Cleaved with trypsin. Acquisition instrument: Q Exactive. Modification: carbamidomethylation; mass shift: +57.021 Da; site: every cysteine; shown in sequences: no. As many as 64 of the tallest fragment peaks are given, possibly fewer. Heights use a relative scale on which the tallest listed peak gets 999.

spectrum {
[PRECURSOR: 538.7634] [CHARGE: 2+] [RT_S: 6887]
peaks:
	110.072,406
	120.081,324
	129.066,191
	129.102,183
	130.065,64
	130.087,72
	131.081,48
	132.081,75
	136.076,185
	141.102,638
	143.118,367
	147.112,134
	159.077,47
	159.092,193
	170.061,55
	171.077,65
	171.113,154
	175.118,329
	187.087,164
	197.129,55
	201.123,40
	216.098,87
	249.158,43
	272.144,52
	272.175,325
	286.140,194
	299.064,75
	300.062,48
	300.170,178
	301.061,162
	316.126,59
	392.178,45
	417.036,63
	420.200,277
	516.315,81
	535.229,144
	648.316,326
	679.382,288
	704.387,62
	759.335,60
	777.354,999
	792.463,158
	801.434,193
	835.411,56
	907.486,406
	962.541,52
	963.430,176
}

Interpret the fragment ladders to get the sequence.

The 2+ precursor at m/z 538.7634 corresponds to a neutral mass of 1075.512 Da.

y series (read from the C-terminus; start 19.018, water plus a proton):
y1 175.118: +156.100 = R
y3 420.200: +245.082 = a gap (could be M + N, in either order)
y4 535.229: +115.029 = D
y5 648.316: +113.087 = L/I
y6 777.354: +129.038 = E
y7 963.430: +186.076 = W
End of the y ladder to MH+: 113.09 = L/I

Reading, N- to C-terminus: LWELD[gap 245.082]R (unresolved stretches are given as masses). Any L could be I.

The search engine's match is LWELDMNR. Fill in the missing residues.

MN accounts for the 245.082 gap (calc. 245.083).
Total: 1075.512 Da calculated, 1075.512 Da from the precursor.

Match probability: 99%
Ions assigned: y1 = 175.118, y3 = 420.200, y4 = 535.229, y5 = 648.316, y6 = 777.354, y7 = 963.430, b2 = 300.170, y6-H2O = 759.335, a2 = 272.175, immonium W = 159.092